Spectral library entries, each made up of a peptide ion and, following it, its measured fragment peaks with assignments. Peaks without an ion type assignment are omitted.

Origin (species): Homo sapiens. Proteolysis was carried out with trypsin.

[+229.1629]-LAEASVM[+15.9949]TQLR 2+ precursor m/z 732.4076
175.119 40 y1
230.170 100 intact tag
271.176 6 y2-NH3
315.259 30 a1
343.254 35 b1
414.289 21 b2
416.260 12 y3
500.284 6 y4-NH3
515.340 8 a3
543.334 31 b3
614.367 12 b4
700.412 50 precursor-CH4SO^2+
772.471 38 a6
800.469 9 b6
857.479 12 y8-CH4SO
883.505 7 b7-CH4SO
1057.563 30 y10-CH4SO
Chance of being right: 99%